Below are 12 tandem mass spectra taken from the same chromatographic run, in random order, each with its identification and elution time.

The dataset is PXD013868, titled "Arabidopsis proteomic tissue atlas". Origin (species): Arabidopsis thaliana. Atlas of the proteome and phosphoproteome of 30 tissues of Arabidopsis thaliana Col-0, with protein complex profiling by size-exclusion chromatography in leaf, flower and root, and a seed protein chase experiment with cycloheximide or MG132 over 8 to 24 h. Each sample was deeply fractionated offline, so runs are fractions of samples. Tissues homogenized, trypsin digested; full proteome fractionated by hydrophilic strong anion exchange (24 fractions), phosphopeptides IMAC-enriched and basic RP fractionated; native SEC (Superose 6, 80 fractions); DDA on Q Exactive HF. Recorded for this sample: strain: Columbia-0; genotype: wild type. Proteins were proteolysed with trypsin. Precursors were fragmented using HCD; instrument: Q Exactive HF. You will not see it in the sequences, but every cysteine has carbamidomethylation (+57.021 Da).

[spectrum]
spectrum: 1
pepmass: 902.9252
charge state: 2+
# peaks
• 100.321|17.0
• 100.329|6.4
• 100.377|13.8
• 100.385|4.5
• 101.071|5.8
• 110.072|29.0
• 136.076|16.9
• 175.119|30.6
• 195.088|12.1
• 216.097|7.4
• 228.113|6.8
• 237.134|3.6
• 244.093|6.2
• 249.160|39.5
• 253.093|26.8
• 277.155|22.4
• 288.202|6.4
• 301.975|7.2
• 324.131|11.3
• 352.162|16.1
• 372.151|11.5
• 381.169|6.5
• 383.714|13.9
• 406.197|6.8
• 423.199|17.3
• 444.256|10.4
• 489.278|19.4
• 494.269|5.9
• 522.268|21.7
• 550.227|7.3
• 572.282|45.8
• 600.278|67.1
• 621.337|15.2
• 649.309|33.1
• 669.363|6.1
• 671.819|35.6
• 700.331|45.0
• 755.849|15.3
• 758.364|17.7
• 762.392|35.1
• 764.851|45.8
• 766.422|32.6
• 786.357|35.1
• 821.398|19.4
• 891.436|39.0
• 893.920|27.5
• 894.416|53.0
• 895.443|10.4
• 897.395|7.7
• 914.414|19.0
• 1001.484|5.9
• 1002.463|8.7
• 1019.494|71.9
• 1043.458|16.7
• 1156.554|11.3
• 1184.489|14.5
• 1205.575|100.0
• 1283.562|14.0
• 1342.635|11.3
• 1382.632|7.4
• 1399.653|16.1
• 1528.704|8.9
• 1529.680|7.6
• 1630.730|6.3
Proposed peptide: YLEGHWQELCSNIR (high, 99%)
Assigned peaks: 175.119 = y1; 288.202 = y2; 489.278 = y4; 649.309 = y5; 762.392 = y6; 891.436 = y7; 1019.494 = y8; 1205.575 = y9; 1342.635 = y10; 671.819 = y10(2+); 1399.653 = y11; 700.331 = y11(2+); 1528.704 = y12; 764.851 = y12(2+); 821.398 = y13(2+); 277.155 = b2; 406.197 = b3; 600.278 = b5; 786.357 = b6; 914.414 = b7; 1043.458 = b8; 1630.730 = b13; 1001.484 = y8-H2O; 1002.463 = y8-NH3; 1382.632 = y11-NH3; 755.849 = y12-H2O(2+); 897.395 = b7-NH3; 249.160 = a2; 572.282 = a5; 758.364 = a6; 893.920 = precursor-H2O(2+); 894.416 = precursor-NH3(2+); 195.088 = internal GH; 324.131 = internal EGH; 381.169 = internal GHW; 101.071 = imm(Q); 110.072 = imm(H); 136.076 = imm(Y)
tR = 71.4 min

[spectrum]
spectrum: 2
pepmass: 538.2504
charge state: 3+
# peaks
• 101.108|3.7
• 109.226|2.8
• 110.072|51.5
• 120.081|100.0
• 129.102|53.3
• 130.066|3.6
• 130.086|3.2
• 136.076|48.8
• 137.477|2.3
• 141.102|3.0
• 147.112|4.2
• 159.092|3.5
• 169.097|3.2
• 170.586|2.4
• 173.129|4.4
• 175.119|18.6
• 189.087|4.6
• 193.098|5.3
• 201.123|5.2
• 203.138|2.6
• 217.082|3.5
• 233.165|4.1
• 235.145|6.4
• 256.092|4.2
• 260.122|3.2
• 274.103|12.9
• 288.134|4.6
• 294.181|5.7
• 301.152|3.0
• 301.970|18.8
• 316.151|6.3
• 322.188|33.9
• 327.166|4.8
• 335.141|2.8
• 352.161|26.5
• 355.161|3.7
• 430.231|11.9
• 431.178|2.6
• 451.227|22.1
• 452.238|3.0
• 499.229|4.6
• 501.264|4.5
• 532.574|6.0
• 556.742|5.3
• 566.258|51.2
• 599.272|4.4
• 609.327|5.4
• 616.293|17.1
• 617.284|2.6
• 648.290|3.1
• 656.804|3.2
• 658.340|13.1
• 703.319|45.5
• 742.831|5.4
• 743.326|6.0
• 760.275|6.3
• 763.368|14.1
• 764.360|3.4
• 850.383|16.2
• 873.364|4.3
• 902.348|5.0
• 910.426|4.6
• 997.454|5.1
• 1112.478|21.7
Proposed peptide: KGDTVDFFHDEFR (high, 99%)
Assigned peaks: 175.119 = y1; 322.188 = y2; 451.227 = y3; 566.258 = y4; 703.319 = y5; 352.161 = y5(2+); 850.383 = y6; 997.454 = y7; 499.229 = y7(2+); 1112.478 = y8; 556.742 = y8(2+); 656.804 = y10(2+); 742.831 = y12(2+); 301.152 = b3; 501.264 = b5; 616.293 = b6; 763.368 = b7; 910.426 = b8; 648.290 = y10-NH3(2+); 169.097 = b2-NH3; 599.272 = b6-NH3; 101.108 = a1; 532.574 = precursor-NH3(3+); 173.129 = internal TV-CO; 189.087 = internal DT-CO; 201.123 = internal TV; 217.082 = internal DT; 256.092 = internal GDT-H2O; 274.103 = internal GDT; 316.151 = internal DTV; 431.178 = internal DTVD; 110.072 = imm(H); 120.081 = imm(F)
tR = 73.5 min

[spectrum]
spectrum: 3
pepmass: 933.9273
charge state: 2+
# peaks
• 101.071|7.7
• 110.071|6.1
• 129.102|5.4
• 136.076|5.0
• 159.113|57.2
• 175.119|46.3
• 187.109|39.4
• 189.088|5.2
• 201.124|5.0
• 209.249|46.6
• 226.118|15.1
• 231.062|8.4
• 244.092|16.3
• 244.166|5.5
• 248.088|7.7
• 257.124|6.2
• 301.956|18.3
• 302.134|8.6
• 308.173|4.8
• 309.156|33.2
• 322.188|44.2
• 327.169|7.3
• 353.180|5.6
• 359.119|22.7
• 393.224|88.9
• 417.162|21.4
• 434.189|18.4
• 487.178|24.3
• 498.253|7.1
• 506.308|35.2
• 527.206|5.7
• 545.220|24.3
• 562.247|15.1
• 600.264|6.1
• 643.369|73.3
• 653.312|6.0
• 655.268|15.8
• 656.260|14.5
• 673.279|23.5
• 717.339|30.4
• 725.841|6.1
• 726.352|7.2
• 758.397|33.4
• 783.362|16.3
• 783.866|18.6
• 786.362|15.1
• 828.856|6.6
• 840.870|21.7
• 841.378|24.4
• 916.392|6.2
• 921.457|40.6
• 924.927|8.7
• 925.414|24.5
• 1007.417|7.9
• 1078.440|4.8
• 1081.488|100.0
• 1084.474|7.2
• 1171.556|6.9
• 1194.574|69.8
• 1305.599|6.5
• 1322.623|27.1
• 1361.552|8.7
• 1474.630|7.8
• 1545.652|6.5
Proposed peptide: SVDDQQLCYDHLAFR (high, 99%)
Assigned peaks: 175.119 = y1; 322.188 = y2; 393.224 = y3; 506.308 = y4; 643.369 = y5; 758.397 = y6; 921.457 = y7; 1081.488 = y8; 1194.574 = y9; 1322.623 = y10; 725.841 = y11(2+); 783.362 = y12(2+); 840.870 = y13(2+); 187.109 = b2; 302.134 = b3; 417.162 = b4; 545.220 = b5; 673.279 = b6; 786.362 = b7; 1361.552 = b11; 1474.630 = b12; 1545.652 = b13; 1305.599 = y10-NH3; 653.312 = y10-NH3(2+); 717.339 = y11-NH3(2+); 527.206 = b5-H2O; 655.268 = b6-H2O; 656.260 = b6-NH3; 159.113 = a2; 924.927 = precursor-H2O(2+); 925.414 = precursor-NH3(2+); 231.062 = internal DD; 244.092 = internal DQ; 257.124 = internal QQ; 359.119 = internal DDQ; 487.178 = internal DDQQ; 101.071 = imm(Q); 110.071 = imm(H); 136.076 = imm(Y); 783.866 = y12(2+) isotope; 841.378 = y13(2+) isotope
tR = 71.6 min

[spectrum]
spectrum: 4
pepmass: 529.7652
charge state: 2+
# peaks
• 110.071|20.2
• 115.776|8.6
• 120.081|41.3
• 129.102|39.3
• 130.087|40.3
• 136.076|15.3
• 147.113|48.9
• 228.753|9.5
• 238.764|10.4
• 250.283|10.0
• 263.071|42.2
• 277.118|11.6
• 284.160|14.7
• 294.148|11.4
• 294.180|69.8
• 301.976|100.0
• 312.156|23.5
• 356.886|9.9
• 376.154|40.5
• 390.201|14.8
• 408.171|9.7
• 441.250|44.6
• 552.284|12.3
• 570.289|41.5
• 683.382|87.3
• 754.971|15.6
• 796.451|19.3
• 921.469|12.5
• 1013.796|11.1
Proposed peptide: M[+15.9949]DLLEFFK (high, 99%)
Assigned peaks: 147.113 = y1; 294.180 = y2; 441.250 = y3; 570.289 = y4; 683.382 = y5; 796.451 = y6; 263.071 = b2; 376.154 = b3; 129.102 = y1-H2O; 130.087 = y1-NH3; 552.284 = y4-H2O; 312.156 = b3-CH4SO; 277.118 = internal EF; 390.201 = internal LEF; 120.081 = imm(F)
tR = 103.9 min

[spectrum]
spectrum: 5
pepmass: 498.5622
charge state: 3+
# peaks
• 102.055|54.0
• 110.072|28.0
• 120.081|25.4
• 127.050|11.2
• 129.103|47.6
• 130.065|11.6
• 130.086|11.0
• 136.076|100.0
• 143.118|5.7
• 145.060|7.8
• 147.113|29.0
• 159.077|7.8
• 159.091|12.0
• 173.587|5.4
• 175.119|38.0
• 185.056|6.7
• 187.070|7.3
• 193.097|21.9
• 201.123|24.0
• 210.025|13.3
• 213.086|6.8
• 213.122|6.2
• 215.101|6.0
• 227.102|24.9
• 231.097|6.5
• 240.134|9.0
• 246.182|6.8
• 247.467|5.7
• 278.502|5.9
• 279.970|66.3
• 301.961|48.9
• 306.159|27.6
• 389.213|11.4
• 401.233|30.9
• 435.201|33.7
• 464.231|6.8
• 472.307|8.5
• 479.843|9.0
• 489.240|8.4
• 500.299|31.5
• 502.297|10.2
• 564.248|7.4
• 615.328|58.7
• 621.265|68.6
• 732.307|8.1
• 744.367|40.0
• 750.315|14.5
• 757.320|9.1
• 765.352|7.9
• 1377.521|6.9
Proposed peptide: RLMVDEEGEEMR (high, 99%)
Assigned peaks: 175.119 = y1; 306.159 = y2; 435.201 = y3; 564.248 = y4; 621.265 = y5; 750.315 = y6; 401.233 = b3; 201.123 = b3(2+); 500.299 = b4; 615.328 = b5; 744.367 = b6; 472.307 = a4; 102.055 = imm(E)
tR = 48.9 min

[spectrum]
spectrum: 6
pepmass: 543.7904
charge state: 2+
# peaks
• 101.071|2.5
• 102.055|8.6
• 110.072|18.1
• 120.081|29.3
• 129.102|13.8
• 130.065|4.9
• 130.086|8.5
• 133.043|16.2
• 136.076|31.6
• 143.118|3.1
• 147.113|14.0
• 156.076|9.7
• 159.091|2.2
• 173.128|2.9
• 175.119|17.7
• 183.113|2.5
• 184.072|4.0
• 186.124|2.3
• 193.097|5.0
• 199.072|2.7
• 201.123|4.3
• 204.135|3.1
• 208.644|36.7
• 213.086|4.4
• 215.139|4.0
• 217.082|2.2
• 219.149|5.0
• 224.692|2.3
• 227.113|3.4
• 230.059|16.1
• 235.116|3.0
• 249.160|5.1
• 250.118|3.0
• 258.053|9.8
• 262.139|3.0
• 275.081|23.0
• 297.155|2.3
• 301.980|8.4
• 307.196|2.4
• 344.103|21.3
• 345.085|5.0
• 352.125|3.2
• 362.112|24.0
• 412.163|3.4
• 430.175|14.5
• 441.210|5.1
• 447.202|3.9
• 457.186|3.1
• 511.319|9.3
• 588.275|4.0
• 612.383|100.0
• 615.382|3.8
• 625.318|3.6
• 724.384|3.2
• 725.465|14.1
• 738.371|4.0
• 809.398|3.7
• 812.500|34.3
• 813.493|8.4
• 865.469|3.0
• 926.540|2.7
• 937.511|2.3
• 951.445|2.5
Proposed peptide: CNSLPINIR (high, 99%)
Assigned peaks: 175.119 = y1; 612.383 = y5; 725.465 = y6; 812.500 = y7; 926.540 = y8; 275.081 = b2; 362.112 = b3; 258.053 = b2-NH3; 344.103 = b3-H2O; 345.085 = b3-NH3; 457.186 = b4-H2O; 133.043 = a1; 173.128 = internal SL-CO; 183.113 = internal SL-H2O; 201.123 = internal SL
tR = 67.6 min

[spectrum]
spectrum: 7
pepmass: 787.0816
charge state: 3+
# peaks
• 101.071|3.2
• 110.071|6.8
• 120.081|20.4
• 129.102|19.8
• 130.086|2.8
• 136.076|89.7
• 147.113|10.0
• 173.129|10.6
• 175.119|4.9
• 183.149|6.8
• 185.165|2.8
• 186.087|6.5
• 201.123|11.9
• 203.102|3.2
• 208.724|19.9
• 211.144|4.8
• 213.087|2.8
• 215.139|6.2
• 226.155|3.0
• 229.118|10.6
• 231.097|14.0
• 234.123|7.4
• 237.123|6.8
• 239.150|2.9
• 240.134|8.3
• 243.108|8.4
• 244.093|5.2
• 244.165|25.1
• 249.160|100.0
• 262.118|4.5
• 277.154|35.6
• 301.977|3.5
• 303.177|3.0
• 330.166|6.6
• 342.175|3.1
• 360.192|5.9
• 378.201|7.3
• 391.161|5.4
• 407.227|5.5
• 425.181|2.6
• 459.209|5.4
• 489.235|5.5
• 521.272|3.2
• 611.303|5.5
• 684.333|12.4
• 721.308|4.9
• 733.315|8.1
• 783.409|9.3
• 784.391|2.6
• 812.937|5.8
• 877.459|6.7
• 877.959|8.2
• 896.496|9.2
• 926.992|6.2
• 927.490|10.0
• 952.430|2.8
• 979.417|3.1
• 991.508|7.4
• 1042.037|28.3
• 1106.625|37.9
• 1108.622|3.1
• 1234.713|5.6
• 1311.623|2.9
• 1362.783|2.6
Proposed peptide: YLTEVEFDQKPIIVYNYPK (high, 99%)
Assigned peaks: 147.113 = y1; 244.165 = y2; 407.227 = y3; 521.272 = y4; 684.333 = y5; 783.409 = y6; 896.496 = y7; 1106.625 = y9; 1234.713 = y10; 1362.783 = y11; 812.937 = y13(2+); 877.459 = y14(2+); 926.992 = y15(2+); 991.508 = y16(2+); 1042.037 = y17(2+); 277.154 = b2; 378.201 = b3; 129.102 = y1-H2O; 130.086 = y1-NH3; 226.155 = y2-H2O; 360.192 = b3-H2O; 489.235 = b4-H2O; 249.160 = a2; 183.149 = internal PI-CO; 201.123 = internal EV-CO; 203.102 = internal TE-CO; 211.144 = internal PI; 213.087 = internal TE-H2O; 215.139 = internal LT; 229.118 = internal EV; 231.097 = internal TE; 244.093 = internal DQ; 330.166 = internal TEV; 391.161 = internal FDQ; 459.209 = internal TEVE; 101.071 = imm(Q); 120.081 = imm(F); 136.076 = imm(Y); 877.959 = y14(2+) isotope; 927.490 = y15(2+) isotope
tR = 88.1 min

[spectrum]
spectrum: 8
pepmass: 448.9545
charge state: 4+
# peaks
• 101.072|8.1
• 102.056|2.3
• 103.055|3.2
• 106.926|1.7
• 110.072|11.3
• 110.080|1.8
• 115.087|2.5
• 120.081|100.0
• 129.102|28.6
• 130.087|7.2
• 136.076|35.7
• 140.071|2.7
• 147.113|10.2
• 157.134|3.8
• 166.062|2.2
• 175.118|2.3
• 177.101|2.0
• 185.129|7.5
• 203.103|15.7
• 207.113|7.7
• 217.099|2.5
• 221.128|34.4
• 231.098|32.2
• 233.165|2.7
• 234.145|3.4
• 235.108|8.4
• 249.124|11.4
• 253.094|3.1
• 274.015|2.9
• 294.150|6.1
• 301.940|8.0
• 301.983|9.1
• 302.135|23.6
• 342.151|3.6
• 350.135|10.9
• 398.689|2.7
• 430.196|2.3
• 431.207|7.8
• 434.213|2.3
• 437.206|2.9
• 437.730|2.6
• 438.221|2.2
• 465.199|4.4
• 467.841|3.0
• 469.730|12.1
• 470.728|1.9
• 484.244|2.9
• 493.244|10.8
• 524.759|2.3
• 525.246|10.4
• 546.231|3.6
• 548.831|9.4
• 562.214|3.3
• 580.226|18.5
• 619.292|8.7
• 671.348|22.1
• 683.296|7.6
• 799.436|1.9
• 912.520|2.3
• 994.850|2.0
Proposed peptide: TEAYDFQAALHDHM[+15.9949]K (high, 99%)
Assigned peaks: 147.113 = y1; 294.150 = y2; 431.207 = y3; 546.231 = y4; 683.296 = y5; 342.151 = y5(2+); 398.689 = y6(2+); 434.213 = y7(2+); 469.730 = y8(2+); 231.098 = b2; 302.135 = b3; 465.199 = b4; 580.226 = b5; 129.102 = y1-H2O; 130.087 = y1-NH3; 619.292 = y5-CH4SO; 437.730 = y8-CH4SO(2+); 524.759 = y9-H2O(2+); 525.246 = y9-NH3(2+); 562.214 = b5-H2O; 203.103 = a2; 437.206 = a4; 157.134 = internal AL-CO; 185.129 = internal AL; 207.113 = internal AY-CO; 235.108 = internal AY; 253.094 = internal HD; 350.135 = internal AYD; 101.072 = imm(Q); 102.056 = imm(E); 110.072 = imm(H); 120.081 = imm(F); 136.076 = imm(Y)
tR = 58.8 min

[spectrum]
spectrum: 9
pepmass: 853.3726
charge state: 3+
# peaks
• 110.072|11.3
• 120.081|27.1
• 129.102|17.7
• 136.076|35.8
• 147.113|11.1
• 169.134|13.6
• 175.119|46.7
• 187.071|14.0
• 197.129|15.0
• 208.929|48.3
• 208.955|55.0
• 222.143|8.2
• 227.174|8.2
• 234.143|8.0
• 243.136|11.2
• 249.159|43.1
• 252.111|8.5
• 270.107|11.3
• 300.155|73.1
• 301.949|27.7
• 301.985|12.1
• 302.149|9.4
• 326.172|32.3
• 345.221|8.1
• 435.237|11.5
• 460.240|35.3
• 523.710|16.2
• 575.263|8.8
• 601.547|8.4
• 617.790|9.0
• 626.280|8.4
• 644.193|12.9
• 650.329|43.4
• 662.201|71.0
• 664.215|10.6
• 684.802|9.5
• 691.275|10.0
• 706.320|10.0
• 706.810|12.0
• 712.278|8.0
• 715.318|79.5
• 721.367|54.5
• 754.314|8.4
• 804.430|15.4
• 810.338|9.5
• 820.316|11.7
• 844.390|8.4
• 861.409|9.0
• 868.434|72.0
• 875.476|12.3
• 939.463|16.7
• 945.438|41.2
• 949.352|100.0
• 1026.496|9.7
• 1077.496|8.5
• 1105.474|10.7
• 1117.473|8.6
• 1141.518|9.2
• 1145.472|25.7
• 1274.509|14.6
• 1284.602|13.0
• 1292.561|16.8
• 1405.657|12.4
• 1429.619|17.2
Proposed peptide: M[+15.9949]EREEEEPVESGNSAFASQLM[+15.9949]R (high, 99%)
Assigned peaks: 175.119 = y1; 435.237 = y3; 650.329 = y5; 721.367 = y6; 868.434 = y7; 939.463 = y8; 1026.496 = y9; 1284.602 = y12; 1141.518 = y20(2+); 691.275 = b5; 820.316 = b6; 949.352 = b7; 523.710 = b8(2+); 1145.472 = b9; 1274.509 = b10; 810.338 = b14(2+); 875.476 = y8-CH4SO; 861.409 = y16-NH3(2+); 326.172 = internal EPV; 120.081 = imm(F)
tR = 70.2 min

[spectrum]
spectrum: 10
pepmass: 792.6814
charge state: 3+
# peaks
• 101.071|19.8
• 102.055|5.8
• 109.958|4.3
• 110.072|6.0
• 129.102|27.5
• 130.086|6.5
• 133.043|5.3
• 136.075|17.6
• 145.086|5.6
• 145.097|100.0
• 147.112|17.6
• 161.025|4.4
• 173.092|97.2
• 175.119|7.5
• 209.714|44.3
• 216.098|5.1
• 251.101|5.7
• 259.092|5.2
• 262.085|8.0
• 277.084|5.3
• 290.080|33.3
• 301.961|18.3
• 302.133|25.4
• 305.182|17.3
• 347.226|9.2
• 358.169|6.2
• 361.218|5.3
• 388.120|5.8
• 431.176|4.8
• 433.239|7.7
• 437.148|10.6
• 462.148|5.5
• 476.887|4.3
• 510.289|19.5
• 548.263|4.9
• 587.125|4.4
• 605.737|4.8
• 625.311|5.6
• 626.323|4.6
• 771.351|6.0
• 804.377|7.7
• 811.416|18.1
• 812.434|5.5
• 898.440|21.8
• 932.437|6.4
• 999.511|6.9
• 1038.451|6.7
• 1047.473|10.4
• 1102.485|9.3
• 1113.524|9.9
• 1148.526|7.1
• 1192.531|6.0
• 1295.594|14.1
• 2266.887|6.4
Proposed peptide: TAEEM[+15.9949]EQHYQNTSSVDYSLK (high, 99%)
Assigned peaks: 147.112 = y1; 347.226 = y3; 510.289 = y4; 625.311 = y5; 811.416 = y7; 898.440 = y8; 999.511 = y9; 1113.524 = y10; 771.351 = y13(2+); 1102.485 = y18(2+); 173.092 = b2; 302.133 = b3; 431.176 = b4; 129.102 = y1-H2O; 130.086 = y1-NH3; 548.263 = y10-H2O(2+); 145.097 = a2; 216.098 = internal NT; 251.101 = internal YS; 259.092 = internal EE; 277.084 = internal EM[+15.9949]; 101.071 = imm(Q); 102.055 = imm(E); 110.072 = imm(H); 136.075 = imm(Y)
tR = 50.7 min

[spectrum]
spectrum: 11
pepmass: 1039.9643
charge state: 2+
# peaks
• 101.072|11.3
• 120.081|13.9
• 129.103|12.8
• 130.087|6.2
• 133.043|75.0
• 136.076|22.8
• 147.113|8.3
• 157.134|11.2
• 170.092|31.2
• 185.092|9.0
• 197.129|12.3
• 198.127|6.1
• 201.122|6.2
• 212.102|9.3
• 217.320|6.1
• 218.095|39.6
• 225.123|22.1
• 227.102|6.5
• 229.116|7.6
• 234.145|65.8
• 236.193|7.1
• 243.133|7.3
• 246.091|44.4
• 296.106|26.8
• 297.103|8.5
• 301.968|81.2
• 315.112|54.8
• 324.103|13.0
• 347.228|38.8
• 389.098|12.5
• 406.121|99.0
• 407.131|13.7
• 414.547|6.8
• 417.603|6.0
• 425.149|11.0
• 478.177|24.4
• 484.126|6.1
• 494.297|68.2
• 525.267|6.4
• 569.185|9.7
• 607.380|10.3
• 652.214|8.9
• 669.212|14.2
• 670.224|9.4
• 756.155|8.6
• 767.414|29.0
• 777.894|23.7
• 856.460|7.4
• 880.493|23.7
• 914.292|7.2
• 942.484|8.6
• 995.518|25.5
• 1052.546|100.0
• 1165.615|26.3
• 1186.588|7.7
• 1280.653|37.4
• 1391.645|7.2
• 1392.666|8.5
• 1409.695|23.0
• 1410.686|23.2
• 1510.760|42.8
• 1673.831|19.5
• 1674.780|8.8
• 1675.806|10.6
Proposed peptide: NMCYTEDIGDLCIFLSK (high, 99%)
Assigned peaks: 147.113 = y1; 234.145 = y2; 347.228 = y3; 494.297 = y4; 607.380 = y5; 767.414 = y6; 880.493 = y7; 995.518 = y8; 1052.546 = y9; 1165.615 = y10; 1280.653 = y11; 1409.695 = y12; 1510.760 = y13; 1673.831 = y14; 246.091 = b2; 406.121 = b3; 569.185 = b4; 670.224 = b5; 914.292 = b7; 129.103 = y1-H2O; 130.087 = y1-NH3; 1392.666 = y12-NH3; 389.098 = b3-NH3; 652.214 = b5-H2O; 218.095 = a2; 201.122 = internal LS; 229.116 = internal DI; 296.106 = internal CY-CO; 324.103 = internal CY; 425.149 = internal CYT; 120.081 = imm(F); 133.043 = imm(C(cam)); 136.076 = imm(Y); 1410.686 = y12 isotope
tR = 112.2 min

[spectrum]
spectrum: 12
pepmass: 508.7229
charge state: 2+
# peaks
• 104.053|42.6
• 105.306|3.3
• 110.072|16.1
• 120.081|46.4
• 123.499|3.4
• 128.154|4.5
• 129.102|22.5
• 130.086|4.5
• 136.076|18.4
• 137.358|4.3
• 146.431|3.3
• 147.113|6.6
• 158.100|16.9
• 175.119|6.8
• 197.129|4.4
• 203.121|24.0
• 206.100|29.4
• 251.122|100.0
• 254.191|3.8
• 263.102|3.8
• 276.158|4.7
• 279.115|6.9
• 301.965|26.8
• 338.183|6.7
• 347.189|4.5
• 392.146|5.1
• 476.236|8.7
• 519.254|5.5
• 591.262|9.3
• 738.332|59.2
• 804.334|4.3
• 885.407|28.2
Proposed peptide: MFFDEAEK (high, 99%)
Assigned peaks: 147.113 = y1; 276.158 = y2; 347.189 = y3; 476.236 = y4; 591.262 = y5; 738.332 = y6; 885.407 = y7; 279.115 = b2; 129.102 = y1-H2O; 130.086 = y1-NH3; 251.122 = a2; 263.102 = internal FD; 392.146 = internal FDE; 104.053 = imm(M); 120.081 = imm(F)
tR = 65.9 min